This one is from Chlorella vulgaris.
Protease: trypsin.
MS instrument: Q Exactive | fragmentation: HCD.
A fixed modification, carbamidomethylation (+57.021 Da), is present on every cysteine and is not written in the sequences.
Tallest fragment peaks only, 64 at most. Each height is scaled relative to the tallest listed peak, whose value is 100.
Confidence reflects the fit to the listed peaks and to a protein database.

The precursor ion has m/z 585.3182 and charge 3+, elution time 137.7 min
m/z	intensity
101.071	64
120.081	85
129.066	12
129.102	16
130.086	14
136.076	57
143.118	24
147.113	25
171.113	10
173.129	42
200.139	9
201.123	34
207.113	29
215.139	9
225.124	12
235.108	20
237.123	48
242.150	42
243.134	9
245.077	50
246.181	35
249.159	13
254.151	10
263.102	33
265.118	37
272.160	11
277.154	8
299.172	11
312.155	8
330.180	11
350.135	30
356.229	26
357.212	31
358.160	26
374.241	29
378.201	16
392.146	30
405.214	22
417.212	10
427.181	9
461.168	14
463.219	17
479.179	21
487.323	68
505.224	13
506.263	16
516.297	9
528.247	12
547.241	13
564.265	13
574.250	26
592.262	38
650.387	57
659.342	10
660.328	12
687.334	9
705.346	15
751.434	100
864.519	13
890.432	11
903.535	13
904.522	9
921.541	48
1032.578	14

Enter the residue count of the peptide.
A total of 15 residues.

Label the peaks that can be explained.
y1 147.113 | y2 246.181 | y3 374.241 | y4 487.323 | y5 650.387 | y6 751.434 | y7 864.519 | y8 921.541 | b2 201.123 | b4 463.219 | b5 592.262 | b6 705.346 | b8 890.432 | y1-H2O 129.102 | y1-NH3 130.086 | y3-H2O 356.229 | y3-NH3 357.212 | y8-H2O 903.535 | y8-NH3 904.522 | y9-NH3 1032.578 | y9-H2O(2+) 516.297 | b3-H2O 330.180 | b5-H2O 574.250 | b6-H2O 687.334 | a2 173.129 | a5 564.265 | int(GL-CO) 143.118 | int(GL) 171.113 | int(SF-CO) 207.113 | int(LT) 215.139 | int(EL-H2O) 225.124 | int(SF) 235.108 | int(TY-CO) 237.123 | int(LQ) 242.150 | int(EL) 243.134 | int(DE) 245.077 | int(YL-CO) 249.159 | int(GLT-H2O) 254.151 | int(FD) 263.102 | int(TY) 265.118 | int(GLT) 272.160 | int(YL) 277.154 | int(LQG) 299.172 | int(SFD) 350.135 | int(DEL) 358.160 | int(LTY) 378.201 | int(FDE) 392.146 | int(YLQ) 405.214 | int(SFDE) 479.179 | int(TYLQ) 506.263 | immonium Q 101.071 | immonium F 120.081 | immonium Y 136.076

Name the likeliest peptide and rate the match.
LSFDELQGLTYLQVK, 0.99

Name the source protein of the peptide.
33kDa oxygen evolving protein of photosystem II (D9Q98_002581, A0A9D4TTL9), residues 58 to 72.

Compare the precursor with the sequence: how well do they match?
Calculated m/z 585.3172 implies an error of +1.7 ppm.

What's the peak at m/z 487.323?
The annotation at m/z 487.323 is y4, which stands for the last 4 residues (LQVK), charge 1+.